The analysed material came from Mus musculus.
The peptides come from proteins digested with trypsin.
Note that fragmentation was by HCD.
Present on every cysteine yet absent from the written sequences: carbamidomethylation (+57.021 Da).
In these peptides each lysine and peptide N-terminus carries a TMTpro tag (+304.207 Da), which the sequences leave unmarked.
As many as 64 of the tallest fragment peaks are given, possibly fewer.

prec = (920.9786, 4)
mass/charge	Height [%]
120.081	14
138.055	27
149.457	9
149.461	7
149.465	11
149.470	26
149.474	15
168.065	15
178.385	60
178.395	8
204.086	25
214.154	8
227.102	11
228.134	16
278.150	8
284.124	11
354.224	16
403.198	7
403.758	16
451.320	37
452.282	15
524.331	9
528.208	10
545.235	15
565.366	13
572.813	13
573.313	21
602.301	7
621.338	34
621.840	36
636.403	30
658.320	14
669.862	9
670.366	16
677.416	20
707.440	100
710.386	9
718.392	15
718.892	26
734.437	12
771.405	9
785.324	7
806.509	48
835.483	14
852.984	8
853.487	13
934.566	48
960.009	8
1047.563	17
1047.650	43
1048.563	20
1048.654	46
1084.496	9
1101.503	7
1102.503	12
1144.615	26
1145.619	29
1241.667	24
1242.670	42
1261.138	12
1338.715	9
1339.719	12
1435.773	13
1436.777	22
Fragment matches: 120.081 imm(F); 227.102 int(PE); 228.134 int(VQ); 284.124 int(PEG); 451.320 y1; 452.282 b1; 545.235 int(PEGFN); 565.366 b2; 572.813 y8(2+); 621.338 y9(2+); 621.840 y9(2+) 13C; 636.403 b3; 658.320 int(PEGFNL); 669.862 y10(2+); 677.416 y3; 707.440 b4; 718.392 y11(2+); 718.892 y11(2+) 13C; 734.437 y4; 806.509 b5; 835.483 y5; 934.566 b6; 1047.563 y7; 1047.650 b7; 1048.563 y7 13C; 1048.654 b7 13C; 1144.615 y8; 1145.619 y8 13C; 1241.667 y9; 1338.715 y10; 1339.719 y10 13C; 1435.773 y11
Plausible peptides:
  FLAAVQLPEGFNLLCST(ph)PPPPPDTGPEK, 55%
  FLAAVQLPEGFNLLCS(ph)TPPPPPDTGPEK, 45%
The peaks do not settle the modification site.
Protein match: Rho guanine nucleotide exchange factor 17 (Arhgef17, Q80U35); Protein positions: 1969-1996; Precursor neutral mass: 3679.885 Da